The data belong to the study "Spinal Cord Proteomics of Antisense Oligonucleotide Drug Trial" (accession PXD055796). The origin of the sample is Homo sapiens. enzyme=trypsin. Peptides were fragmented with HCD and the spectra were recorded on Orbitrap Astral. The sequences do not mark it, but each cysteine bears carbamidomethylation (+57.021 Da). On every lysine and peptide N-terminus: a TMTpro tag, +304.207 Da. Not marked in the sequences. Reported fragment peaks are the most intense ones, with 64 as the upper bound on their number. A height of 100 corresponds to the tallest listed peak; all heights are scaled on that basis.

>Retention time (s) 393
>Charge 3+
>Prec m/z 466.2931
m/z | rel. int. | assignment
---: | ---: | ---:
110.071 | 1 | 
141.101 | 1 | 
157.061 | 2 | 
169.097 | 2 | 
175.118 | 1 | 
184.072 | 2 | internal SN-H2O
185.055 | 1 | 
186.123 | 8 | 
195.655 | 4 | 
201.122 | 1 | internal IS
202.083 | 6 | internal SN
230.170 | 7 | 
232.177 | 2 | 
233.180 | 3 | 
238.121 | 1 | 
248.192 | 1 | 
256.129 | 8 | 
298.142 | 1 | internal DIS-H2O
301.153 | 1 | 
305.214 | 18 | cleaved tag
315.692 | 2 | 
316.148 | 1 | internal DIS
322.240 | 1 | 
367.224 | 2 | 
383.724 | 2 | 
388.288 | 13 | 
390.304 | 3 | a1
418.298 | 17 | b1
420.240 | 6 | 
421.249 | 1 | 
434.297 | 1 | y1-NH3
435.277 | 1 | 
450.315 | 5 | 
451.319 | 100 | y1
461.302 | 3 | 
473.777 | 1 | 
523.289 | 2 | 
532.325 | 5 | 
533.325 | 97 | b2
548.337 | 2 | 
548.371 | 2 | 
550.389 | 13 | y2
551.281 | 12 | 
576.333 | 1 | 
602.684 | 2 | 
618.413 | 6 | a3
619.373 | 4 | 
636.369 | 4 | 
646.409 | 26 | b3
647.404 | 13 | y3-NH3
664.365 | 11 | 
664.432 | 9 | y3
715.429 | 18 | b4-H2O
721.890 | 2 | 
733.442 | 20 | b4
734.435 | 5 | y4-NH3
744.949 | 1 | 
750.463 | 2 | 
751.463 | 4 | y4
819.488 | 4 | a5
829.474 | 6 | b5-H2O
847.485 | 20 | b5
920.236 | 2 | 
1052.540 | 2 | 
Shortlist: {"LDISNVK": "90%", "IDISNVK": "10%"}
Mods: only the fixed ones
Molecular formula: C50[13C]14H111N11[15N]4O18
Mass error: -0.6 ppm
Intensity explained: 75%